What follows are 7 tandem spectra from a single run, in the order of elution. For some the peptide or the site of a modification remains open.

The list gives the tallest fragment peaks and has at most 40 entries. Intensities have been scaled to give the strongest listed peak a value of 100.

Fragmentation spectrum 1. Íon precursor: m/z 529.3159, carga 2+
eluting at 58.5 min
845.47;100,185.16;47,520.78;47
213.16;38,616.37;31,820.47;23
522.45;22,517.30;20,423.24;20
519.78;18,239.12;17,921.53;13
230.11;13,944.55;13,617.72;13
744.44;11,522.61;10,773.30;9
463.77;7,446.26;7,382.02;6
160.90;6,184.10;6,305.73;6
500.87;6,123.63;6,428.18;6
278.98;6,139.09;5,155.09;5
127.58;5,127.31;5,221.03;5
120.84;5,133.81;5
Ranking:
* IVTQVAK(succ)AK (50%)
* IVTQVAKAK(succ) (45%)
The peaks do not settle the modification site.
Source protein: Enoyl-[acyl-carrier-protein] reductase, mitochondrial (ETR1, P38071) | Taxon: Saccharomyces cerevisiae
Peak labels (top candidate):
845.47;100 y7,185.16;47 a2,520.78;47 unassigned
213.16;38 b2,616.37;31 y5,820.47;23 unassigned
522.45;22 unassigned,517.30;20 y4,423.24;20 y7 2+
519.78;18 unassigned,239.12;17 unassigned,921.53;13 unassigned
230.11;13 internal TQ,944.55;13 y8,617.72;13 unassigned
744.44;11 y6,522.61;10 unassigned,773.30;9 unassigned
463.77;7 y8-H2O 2+,446.26;7 y3,382.02;6 unassigned
160.90;6 unassigned,184.10;6 unassigned,305.73;6 unassigned
500.87;6 unassigned,123.63;6 unassigned,428.18;6 unassigned
278.98;6 unassigned,139.09;5 unassigned,155.09;5 unassigned
127.58;5 unassigned,127.31;5 unassigned,221.03;5 unassigned
120.84;5 unassigned,133.81;5 unassigned

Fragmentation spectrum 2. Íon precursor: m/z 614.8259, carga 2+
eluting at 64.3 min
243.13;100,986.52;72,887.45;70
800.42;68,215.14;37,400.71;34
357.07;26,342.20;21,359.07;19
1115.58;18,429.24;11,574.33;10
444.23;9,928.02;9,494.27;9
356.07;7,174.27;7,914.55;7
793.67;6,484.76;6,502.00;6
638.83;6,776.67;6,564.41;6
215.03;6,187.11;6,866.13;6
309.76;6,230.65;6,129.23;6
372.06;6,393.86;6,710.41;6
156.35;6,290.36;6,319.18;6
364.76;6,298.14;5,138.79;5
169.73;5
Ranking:
* IEVSPEAQK(succ)K (55%)
* IEVSPEAQKK(succ) (45%)
The peaks do not settle the modification site.
Source protein: C-1-tetrahydrofolate synthase, mitochondrial (MIS1, P09440) | Taxon: Saccharomyces cerevisiae
Peak labels (top candidate):
243.13;100 b2,986.52;72 y8,887.45;70 y7
800.42;68 y6,215.14;37 a2,400.71;34 y6 2+
357.07;26 unassigned,342.20;21 b3,359.07;19 unassigned
1115.58;18 y9,429.24;11 b4,574.33;10 y4
444.23;9 y7 2+,928.02;9 unassigned,494.27;9 unassigned
356.07;7 unassigned,174.27;7 unassigned,914.55;7 unassigned
793.67;6 unassigned,484.76;6 y8-H2O 2+,502.00;6 unassigned
638.83;6 unassigned,776.67;6 unassigned,564.41;6 unassigned
215.03;6 unassigned,187.11;6 internal VS,866.13;6 unassigned
309.76;6 unassigned,230.65;6 unassigned,129.23;6 unassigned
372.06;6 unassigned,393.86;6 unassigned,710.41;6 unassigned
156.35;6 unassigned,290.36;6 unassigned,319.18;6 unassigned
364.76;6 unassigned,298.14;5 internal PEA,138.79;5 unassigned
169.73;5 unassigned

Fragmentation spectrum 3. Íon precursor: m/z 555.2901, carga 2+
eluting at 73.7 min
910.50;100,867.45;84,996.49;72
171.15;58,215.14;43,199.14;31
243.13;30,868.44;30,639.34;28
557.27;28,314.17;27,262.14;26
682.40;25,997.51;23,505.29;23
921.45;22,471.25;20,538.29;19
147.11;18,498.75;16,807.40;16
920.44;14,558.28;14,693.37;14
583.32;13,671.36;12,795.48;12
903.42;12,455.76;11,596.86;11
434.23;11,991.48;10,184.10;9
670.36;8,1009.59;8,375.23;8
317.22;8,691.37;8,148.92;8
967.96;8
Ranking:
* IEK(succ)TYIDK (99%)
Modified residues: succinylation on K3 | Matched intensity: 40% | Bonds covered: 7 of 7 | Source protein: Homoisocitrate dehydrogenase, mitochondrial (LYS12, P40495) | Taxon: Saccharomyces cerevisiae
Peak labels:
910.50;100 unassigned,867.45;84 y6,996.49;72 y7
171.15;58 unassigned,215.14;43 a2,199.14;31 unassigned
243.13;30 b2,868.44;30 unassigned,639.34;28 y5
557.27;28 unassigned,314.17;27 unassigned,262.14;26 y2
682.40;25 unassigned,997.51;23 unassigned,505.29;23 unassigned
921.45;22 unassigned,471.25;20 b3,538.29;19 y4
147.11;18 y1,498.75;16 y7 2+,807.40;16 unassigned
920.44;14 unassigned,558.28;14 unassigned,693.37;14 unassigned
583.32;13 unassigned,671.36;12 unassigned,795.48;12 unassigned
903.42;12 unassigned,455.76;11 unassigned,596.86;11 unassigned
434.23;11 y6 2+,991.48;10 unassigned,184.10;9 unassigned
670.36;8 unassigned,1009.59;8 unassigned,375.23;8 y3
317.22;8 unassigned,691.37;8 unassigned,148.92;8 unassigned
967.96;8 unassigned

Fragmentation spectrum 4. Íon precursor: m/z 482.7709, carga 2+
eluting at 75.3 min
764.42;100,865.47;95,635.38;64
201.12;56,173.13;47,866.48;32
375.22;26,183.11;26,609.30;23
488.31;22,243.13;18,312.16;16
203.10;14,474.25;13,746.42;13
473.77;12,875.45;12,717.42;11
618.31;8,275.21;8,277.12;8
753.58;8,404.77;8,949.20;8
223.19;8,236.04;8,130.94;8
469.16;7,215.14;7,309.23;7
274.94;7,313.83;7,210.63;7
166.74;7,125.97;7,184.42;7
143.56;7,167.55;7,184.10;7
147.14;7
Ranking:
* VTEFIKK(succ) (90%)
* VTEFIK(succ)K (5%)
The peaks do not settle the modification site.
Modified residues: succinylation on K7 | Matched intensity: 62% | Bonds covered: 5 of 6 | Source protein: Pyruvate dehydrogenase complex protein X component, mitochondrial (PDX1, P16451) | Taxon: Saccharomyces cerevisiae
Peak labels (top candidate):
764.42;100 y5,865.47;95 y6,635.38;64 y4
201.12;56 b2,173.13;47 a2,866.48;32 unassigned
375.22;26 y2,183.11;26 b2-H2O,609.30;23 unassigned
488.31;22 y3,243.13;18 unassigned,312.16;16 b3-H2O
203.10;14 unassigned,474.25;13 unassigned,746.42;13 unassigned
473.77;12 precursor-H2O 2+,875.45;12 unassigned,717.42;11 unassigned
618.31;8 unassigned,275.21;8 unassigned,277.12;8 internal EF
753.58;8 unassigned,404.77;8 unassigned,949.20;8 unassigned
223.19;8 unassigned,236.04;8 unassigned,130.94;8 unassigned
469.16;7 unassigned,215.14;7 unassigned,309.23;7 unassigned
274.94;7 unassigned,313.83;7 unassigned,210.63;7 unassigned
166.74;7 unassigned,125.97;7 unassigned,184.42;7 unassigned
143.56;7 unassigned,167.55;7 unassigned,184.10;7 unassigned
147.14;7 unassigned

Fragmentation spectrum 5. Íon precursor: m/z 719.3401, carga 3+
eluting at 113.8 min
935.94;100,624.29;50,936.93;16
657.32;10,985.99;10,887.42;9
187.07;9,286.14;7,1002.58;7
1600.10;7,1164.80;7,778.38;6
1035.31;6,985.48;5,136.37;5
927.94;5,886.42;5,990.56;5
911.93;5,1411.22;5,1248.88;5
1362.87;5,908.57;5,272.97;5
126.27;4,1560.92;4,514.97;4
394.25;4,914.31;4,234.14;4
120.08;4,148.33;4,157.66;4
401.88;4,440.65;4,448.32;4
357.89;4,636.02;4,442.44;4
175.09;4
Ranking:
* ADVPAFKDFKLEDSGSDSK(succ) (65%)
* ADVPAFK(succ)DFKLEDSGSDSK (15%)
* ADVPAFKDFK(succ)LEDSGSDSK (10%)
The peaks do not settle the modification site.
Source protein: Dihydrolipoyllysine-residue acetyltransferase component of pyruvate dehydrogenase complex, mitochondrial (LAT1, P12695) | Taxon: Saccharomyces cerevisiae
Peak labels (top candidate):
935.94;100 y16 2+,624.29;50 y16 3+,936.93;16 unassigned
657.32;10 y17 3+,985.99;10 y17 2+ iso1,887.42;9 y15 2+
187.07;9 b2,286.14;7 b3,1002.58;7 unassigned
1600.10;7 unassigned,1164.80;7 unassigned,778.38;6 y13 2+
1035.31;6 unassigned,985.48;5 y17 2+,136.37;5 unassigned
927.94;5 unassigned,886.42;5 unassigned,990.56;5 unassigned
911.93;5 b17 2+,1411.22;5 unassigned,1248.88;5 unassigned
1362.87;5 unassigned,908.57;5 unassigned,272.97;5 unassigned
126.27;4 unassigned,1560.92;4 unassigned,514.97;4 unassigned
394.25;4 unassigned,914.31;4 unassigned,234.14;4 unassigned
120.08;4 imm F,148.33;4 unassigned,157.66;4 unassigned
401.88;4 unassigned,440.65;4 unassigned,448.32;4 unassigned
357.89;4 unassigned,636.02;4 unassigned,442.44;4 unassigned
175.09;4 unassigned

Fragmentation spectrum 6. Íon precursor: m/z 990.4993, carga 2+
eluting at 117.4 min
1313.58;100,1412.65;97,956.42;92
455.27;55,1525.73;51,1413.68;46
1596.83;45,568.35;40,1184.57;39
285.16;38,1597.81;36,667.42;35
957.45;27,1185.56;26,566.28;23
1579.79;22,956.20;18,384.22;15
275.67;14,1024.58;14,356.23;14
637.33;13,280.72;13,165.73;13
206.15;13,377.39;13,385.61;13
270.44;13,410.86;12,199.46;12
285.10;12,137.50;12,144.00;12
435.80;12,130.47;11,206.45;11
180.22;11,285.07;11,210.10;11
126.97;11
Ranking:
* GLNVALVEK(succ)GDFASGTSSK (90%)
Modified residues: succinylation on K9 | Matched intensity: 53% | Bonds covered: 7 of 18 | Source protein: Glycerol-3-phosphate dehydrogenase, mitochondrial (GUT2, P32191) | Taxon: Saccharomyces cerevisiae
Peak labels:
1313.58;100 y12,1412.65;97 y13,956.42;92 y10
455.27;55 b5,1525.73;51 y14,1413.68;46 unassigned
1596.83;45 unassigned,568.35;40 b6,1184.57;39 unassigned
285.16;38 b3,1597.81;36 unassigned,667.42;35 b7
957.45;27 unassigned,1185.56;26 unassigned,566.28;23 y6
1579.79;22 unassigned,956.20;18 unassigned,384.22;15 b4
275.67;14 unassigned,1024.58;14 b9,356.23;14 a4
637.33;13 unassigned,280.72;13 unassigned,165.73;13 unassigned
206.15;13 unassigned,377.39;13 unassigned,385.61;13 unassigned
270.44;13 unassigned,410.86;12 unassigned,199.46;12 unassigned
285.10;12 unassigned,137.50;12 unassigned,144.00;12 unassigned
435.80;12 unassigned,130.47;11 unassigned,206.45;11 unassigned
180.22;11 unassigned,285.07;11 unassigned,210.10;11 unassigned
126.97;11 unassigned

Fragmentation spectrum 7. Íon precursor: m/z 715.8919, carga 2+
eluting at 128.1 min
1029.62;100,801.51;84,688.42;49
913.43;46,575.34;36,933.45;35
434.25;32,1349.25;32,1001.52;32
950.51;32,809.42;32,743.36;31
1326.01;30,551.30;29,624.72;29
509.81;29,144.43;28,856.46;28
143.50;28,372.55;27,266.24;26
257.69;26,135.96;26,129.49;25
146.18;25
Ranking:
* (ac)-SNSAK(succ)LIDVITK (90%)
Modified residues: acetylation on the N-terminus and succinylation on K5 | Matched intensity: 33% | Bonds covered: 4 of 11 | Source protein: Prohibitin-1 (PHB1, P40961) | Taxon: Saccharomyces cerevisiae
Peak labels:
1029.62;100 y8,801.51;84 y7,688.42;49 y6
913.43;46 unassigned,575.34;36 y5,933.45;35 unassigned
434.25;32 unassigned,1349.25;32 unassigned,1001.52;32 unassigned
950.51;32 unassigned,809.42;32 unassigned,743.36;31 b6
1326.01;30 unassigned,551.30;29 unassigned,624.72;29 unassigned
509.81;29 unassigned,144.43;28 unassigned,856.46;28 unassigned
143.50;28 unassigned,372.55;27 unassigned,266.24;26 unassigned
257.69;26 unassigned,135.96;26 unassigned,129.49;25 unassigned
146.18;25 unassigned

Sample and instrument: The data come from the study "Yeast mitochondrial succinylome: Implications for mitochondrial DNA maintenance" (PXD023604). The sample was obtained from Saccharomyces cerevisiae. The study maps lysine succinylation of proteins in purified mitochondria of Saccharomyces cerevisiae. Mitoplasts from wild type and an LSC1 deletion strain (succinyl-CoA ligase subunit) were analysed in biological triplicates, with anti-succinyllysine enrichment and a protein background aliquot. Mitoplast proteins acetone-precipitated, reduced, alkylated, trypsin-digested, oxidised with H2O2, C18 SPE; 5% kept for protein background, 95% enriched with anti-succinyllysine antibody resin; LC-MS/MS on LTQ Orbitrap Elite. Conditions of this sample: material: mitochondria (mitoplasts); genotype: wild type; extract: anti-succinyllysine enrichment. Protease used: trypsin. Recorded with HCD fragmentation (instrument: LTQ Orbitrap Elite).